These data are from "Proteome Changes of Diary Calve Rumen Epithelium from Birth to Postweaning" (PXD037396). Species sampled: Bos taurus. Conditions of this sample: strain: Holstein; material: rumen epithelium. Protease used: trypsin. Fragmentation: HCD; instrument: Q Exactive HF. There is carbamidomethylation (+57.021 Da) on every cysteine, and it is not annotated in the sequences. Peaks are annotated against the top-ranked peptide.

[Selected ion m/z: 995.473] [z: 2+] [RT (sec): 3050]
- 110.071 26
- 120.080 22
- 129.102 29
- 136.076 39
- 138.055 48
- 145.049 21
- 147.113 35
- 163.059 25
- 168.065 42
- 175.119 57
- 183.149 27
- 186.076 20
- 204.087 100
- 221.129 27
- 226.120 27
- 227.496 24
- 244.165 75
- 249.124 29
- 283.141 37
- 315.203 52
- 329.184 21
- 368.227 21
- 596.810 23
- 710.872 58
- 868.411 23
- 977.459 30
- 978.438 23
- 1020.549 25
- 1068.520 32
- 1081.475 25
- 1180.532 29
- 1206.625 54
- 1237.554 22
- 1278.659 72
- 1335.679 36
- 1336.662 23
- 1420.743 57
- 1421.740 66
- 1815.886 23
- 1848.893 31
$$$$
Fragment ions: y2 = 244.165, y11 = 1206.625, y3 = 315.203, immonium Y = 136.076, y12 = 1335.679, y1 = 147.113, b2 = 249.124, y1-H2O = 129.102, a2 = 221.129, y9 = 1020.549, immonium F = 120.080, int. SLQ = 329.184
Best match: FTYDQEGESLQMFVAPK
Confidence: 0.90
Mods: none; Elemental formula: C90H132N20O29S; Share of listed intensity explained: 30%; Backbone bonds with an ion: 7 of 16; Organism: Bos taurus; Residues whose order the peaks leave open: F1-T2, Y3-Q5, G7-E8, S9-V14